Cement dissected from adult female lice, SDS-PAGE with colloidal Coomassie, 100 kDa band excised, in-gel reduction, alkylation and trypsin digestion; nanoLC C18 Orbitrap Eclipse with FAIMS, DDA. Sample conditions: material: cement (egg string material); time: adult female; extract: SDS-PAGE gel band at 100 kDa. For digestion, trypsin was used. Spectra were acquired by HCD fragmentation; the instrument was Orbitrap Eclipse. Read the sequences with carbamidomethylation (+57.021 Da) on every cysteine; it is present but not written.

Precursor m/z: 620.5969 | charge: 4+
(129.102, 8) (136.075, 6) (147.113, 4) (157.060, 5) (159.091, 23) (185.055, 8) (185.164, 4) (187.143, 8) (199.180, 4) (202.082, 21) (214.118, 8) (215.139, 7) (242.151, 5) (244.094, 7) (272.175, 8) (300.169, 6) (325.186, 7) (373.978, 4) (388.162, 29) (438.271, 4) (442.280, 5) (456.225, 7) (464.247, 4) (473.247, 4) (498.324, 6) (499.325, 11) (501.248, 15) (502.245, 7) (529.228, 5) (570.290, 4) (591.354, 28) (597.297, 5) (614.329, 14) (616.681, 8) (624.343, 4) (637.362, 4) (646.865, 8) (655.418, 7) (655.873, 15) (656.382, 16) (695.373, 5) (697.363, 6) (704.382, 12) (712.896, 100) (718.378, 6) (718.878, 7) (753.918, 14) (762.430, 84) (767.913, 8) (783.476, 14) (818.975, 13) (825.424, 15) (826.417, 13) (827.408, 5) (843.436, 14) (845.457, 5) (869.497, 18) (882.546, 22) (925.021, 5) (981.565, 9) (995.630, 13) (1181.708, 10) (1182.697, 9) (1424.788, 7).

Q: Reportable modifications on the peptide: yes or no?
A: None to report.

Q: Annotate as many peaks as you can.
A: {"147.113": "y1 +K", "499.325": "y5", "655.418": "y6 +R", "783.476": "y7 +Q", "882.546": "y8 +V", "995.630": "y9 +I", "498.324": "y9(2+)", "1181.708": "y11 +GE", "591.354": "y11(2+)", "655.873": "y12(2+) +E", "1424.788": "y13 +N", "712.896": "y13(2+)", "762.430": "y14(2+) +V", "818.975": "y15(2+) +I", "869.497": "y16(2+) +T", "202.082": "b2 +SN", "388.162": "b3 +W", "501.248": "b4 +I", "614.329": "b5 +L", "843.436": "b7 +QT", "129.102": "y1-18", "646.865": "y12-18(2+)", "704.382": "y13-17(2+)", "753.918": "y14-17(2+)", "925.021": "y17-17(2+)", "981.565": "y18-17(2+)", "185.055": "b2-17", "597.297": "b5-17", "825.424": "b7-18", "826.417": "b7-17", "187.143": "int(TI-28)", "214.118": "int(VN)", "215.139": "int(TI)", "242.151": "int(LQ)", "244.094": "int(NE)", "272.175": "int(WI-28)", "300.169": "int(WI)", "159.091": "W immonium"}

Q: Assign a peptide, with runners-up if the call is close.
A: SNWILQTIVNEGEIVQRPVGVK
Posterior probability: 99%
Alternative assignments: -